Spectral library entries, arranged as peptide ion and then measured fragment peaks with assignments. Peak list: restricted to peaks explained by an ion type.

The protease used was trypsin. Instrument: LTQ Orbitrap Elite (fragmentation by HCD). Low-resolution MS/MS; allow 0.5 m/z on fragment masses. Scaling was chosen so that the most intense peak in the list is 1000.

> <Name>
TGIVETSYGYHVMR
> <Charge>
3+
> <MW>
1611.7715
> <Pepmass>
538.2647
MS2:
136.11 <587> (imm Y);
157.10 <111> (y1-H2O);
159.08 <313> (b2);
175.11 <178> (y1);
203.09 <102> (y3++);
244.22 <212> (a3);
272.15 <699> (b3);
306.14 <178> (y2);
405.27 <182> (y3);
454.27 <103> (y7-H2O++);
463.22 <270> (y7++);
506.96 <440> (y8++);
532.45 <251> (prec-H2O+++);
542.34 <388> (y4);
543.28 <120> (y4 isotope);
557.46 <722> (y9++);
621.99 <741> (y10++);
671.65 <1000> (y11++);
705.40 <159> (y5);
756.47 <188> (y13++);
762.43 <520> (y6);
925.46 <300> (y7);
926.52 <190> (y7 isotope);
1012.55 <320> (y8);
1013.54 <263> (y8 isotope);
1113.55 <256> (y9);
1242.61 <120> (y10)
END
ID confidence: 0.99

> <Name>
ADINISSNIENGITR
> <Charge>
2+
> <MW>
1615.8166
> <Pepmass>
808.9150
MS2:
159.08 <19> (a2);
175.12 <42> (y1);
187.11 <54> (b2);
272.12 <26> (a3);
276.18 <59> (y2);
300.19 <115> (b3);
386.24 <21> (a4);
397.21 <56> (b4-NH3);
414.24 <280> (b4);
415.29 <61> (b4 isotope);
428.28 <22> (y4-H2O);
446.22 <59> (y4);
499.30 <92> (a5);
510.33 <32> (b5-NH3);
527.32 <117> (b5);
528.31 <30> (b5 isotope);
560.33 <120> (y5);
561.33 <34> (y5 isotope);
597.37 <32> (b6-NH3);
614.29 <25> (b6);
689.39 <216> (y6);
690.41 <42> (y6 isotope);
802.50 <90> (y7);
803.46 <32> (y7 isotope);
899.54 <26> (y8-NH3);
916.54 <134> (y8);
917.64 <41> (y8 isotope);
986.61 <25> (y9-NH3);
1003.56 <296> (y9);
1004.55 <137> (y9 isotope);
1072.61 <40> (y10-H2O);
1073.56 <55> (y10-NH3);
1090.62 <1000> (y10);
1091.67 <516> (y10 isotope);
1203.70 <201> (y11);
1204.76 <67> (y11 isotope);
1300.73 <34> (y12-NH3);
1317.81 <141> (y12);
1318.79 <47> (y12 isotope)
END
ID confidence: 0.99

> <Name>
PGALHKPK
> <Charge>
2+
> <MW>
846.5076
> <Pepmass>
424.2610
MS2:
110.06 <276> (imm H);
127.06 <233> (a2);
129.15 <1000> (y1-H2O);
147.10 <346> (y1);
155.08 <308> (b2);
226.18 <562> (b3);
244.18 <690> (y2);
339.20 <220> (b4);
372.26 <179> (y3);
375.88 <358> (y7++);
415.41 <516> (prec-H2O++);
458.25 <170> (b5-H2O);
476.30 <407> (b5);
477.29 <139> (b5 isotope);
509.42 <151> (y4);
604.39 <317> (b6);
605.47 <94> (b6 isotope);
622.48 <157> (y5);
693.49 <145> (y6);
750.50 <426> (y7);
751.49 <212> (y7 isotope)
END
ID confidence: 0.99

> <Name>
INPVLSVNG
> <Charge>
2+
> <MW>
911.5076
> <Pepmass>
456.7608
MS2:
190.12 <1000> (y2);
200.16 <176> (a2);
211.18 <298> (b2-NH3);
228.10 <803> (b2);
272.12 <185> (y3-NH3);
289.24 <122> (y3);
297.30 <79> (a3);
325.19 <294> (b3);
407.27 <255> (b4-NH3);
424.30 <622> (b4);
425.27 <144> (b4 isotope);
537.32 <280> (b5);
538.42 <96> (b5 isotope);
606.42 <460> (b6-H2O);
624.48 <268> (b6);
625.42 <89> (b6 isotope);
685.43 <167> (y7);
705.39 <85> (b7-H2O)
END
ID confidence: 0.99

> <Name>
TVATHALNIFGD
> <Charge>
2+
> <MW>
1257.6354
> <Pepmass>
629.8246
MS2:
120.05 <1000> (imm F);
133.98 <152> (y1);
173.14 <339> (a2);
191.02 <259> (y2);
201.16 <116> (b2);
272.13 <67> (b3);
338.18 <295> (y3);
404.88 <260> (b8++);
451.24 <76> (y4);
461.28 <110> (b9++);
494.24 <69> (y9++);
510.38 <71> (b5);
581.40 <136> (b6);
620.75 <283> (prec-H2O++);
694.38 <190> (b7);
695.39 <68> (b7 isotope);
791.49 <61> (b8-NH3);
808.46 <816> (b8);
809.49 <276> (b8 isotope);
886.61 <66> (y8);
893.59 <123> (a9);
903.50 <73> (b9-H2O);
921.62 <772> (b9);
922.57 <339> (b9 isotope);
1058.63 <81> (y10);
1059.47 <49> (y10 isotope);
1068.65 <138> (b10)
END
ID confidence: 0.99

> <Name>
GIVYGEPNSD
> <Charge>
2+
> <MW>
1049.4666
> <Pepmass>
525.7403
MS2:
134.10 <154> (y1);
136.14 <174> (imm Y);
143.11 <619> (a2);
171.11 <539> (b2);
203.07 <77> (y2-H2O);
221.10 <353> (y2);
270.18 <416> (b3);
317.11 <63> (y3-H2O);
414.17 <343> (y4-H2O);
415.20 <619> (b4-H2O);
416.18 <94> (b4-H2O isotope);
432.21 <1000> (y4);
601.25 <96> (y6-NH3 or b6-H2O);
619.32 <85> (b6);
763.31 <90> (y7-H2O);
781.31 <100> (y7)
END
ID confidence: 0.99